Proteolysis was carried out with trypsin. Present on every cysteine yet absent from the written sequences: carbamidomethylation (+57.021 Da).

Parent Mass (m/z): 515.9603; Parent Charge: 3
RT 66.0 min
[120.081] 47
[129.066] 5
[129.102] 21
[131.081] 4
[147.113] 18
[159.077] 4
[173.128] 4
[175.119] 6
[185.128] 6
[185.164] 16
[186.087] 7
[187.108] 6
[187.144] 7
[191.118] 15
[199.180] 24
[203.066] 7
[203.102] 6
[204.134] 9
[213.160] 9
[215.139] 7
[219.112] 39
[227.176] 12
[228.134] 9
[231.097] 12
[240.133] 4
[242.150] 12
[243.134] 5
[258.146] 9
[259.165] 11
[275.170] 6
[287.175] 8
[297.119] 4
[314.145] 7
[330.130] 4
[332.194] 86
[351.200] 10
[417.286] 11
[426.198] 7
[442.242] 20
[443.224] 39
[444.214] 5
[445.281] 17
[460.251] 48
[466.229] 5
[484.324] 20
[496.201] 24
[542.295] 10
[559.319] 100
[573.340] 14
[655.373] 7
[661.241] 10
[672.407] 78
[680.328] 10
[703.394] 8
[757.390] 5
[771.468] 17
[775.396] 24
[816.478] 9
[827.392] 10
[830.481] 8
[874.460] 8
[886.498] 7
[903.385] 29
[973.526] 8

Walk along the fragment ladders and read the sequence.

Precursor (3+) at m/z 515.9603: neutral mass 1544.859 Da.

y ions read from the C-terminal end; the starting point is water plus a proton (19.018):
y1 147.113: +128.095 = K
y2 275.170: +128.057 = Q
y4 460.251: +185.081 = possibly A + N, or G + Q (order not shown)
y5 559.319: +99.068 = V
y6 672.407: +113.088 = L/I
y7 771.468: +99.061 = V
y8 886.498: +115.030 = D
y9 973.526: +87.028 = S
Delta (MH+ - last y): 572.34 = an open gap

b ladder, starting at 1.007 for a proton, read from the N-terminus:
b2 219.112: +218.105 = possibly A + F (order not shown)
b3 332.194: +113.082 = L/I
b4 445.281: +113.087 = L/I
b5 573.340: +128.059 = Q
b7 775.396: +202.056 = possibly D + S (order not shown)
b8 874.460: +99.064 = V

That gives <gap 218.105>LLQSDVLV<gap 185.081>QK; these steps do not settle the rest. L stands for leucine or isoleucine, which have the same mass.

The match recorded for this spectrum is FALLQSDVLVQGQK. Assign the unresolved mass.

- FA: calculated 218.106, observed 218.105
- QG: calculated 185.080, observed 185.081
The peptide's calculated mass is 1544.856 Da.

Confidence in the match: 99%
Assignments: imm(F) = 120.081 | y1-H2O = 129.102 | y1 = 147.113 | int AL = 185.128 | int VL-CO = 185.164 | int QG = 186.087 | a2 = 191.118 | int LL-CO = 199.180 | int SD = 203.066 | int VL = 213.160 | b2 = 219.112 | int LL = 227.176 | int VQ = 228.134 | int LQ = 242.150 | y2-NH3 = 258.146 | y2 = 275.170 | int QGQ = 314.145 | b3 = 332.194 | a4 = 417.286 | y4-H2O = 442.242 | y4-NH3 = 443.224 | b4 = 445.281 | y4 = 460.251 | y5-NH3 = 542.295 | y5 = 559.319 | b5 = 573.340 | y6-NH3 = 655.373 | y6 = 672.407 | b7-H2O = 757.390 | y7 = 771.468 | b7 = 775.396 | b8 = 874.460 | y8 = 886.498 | y9 = 973.526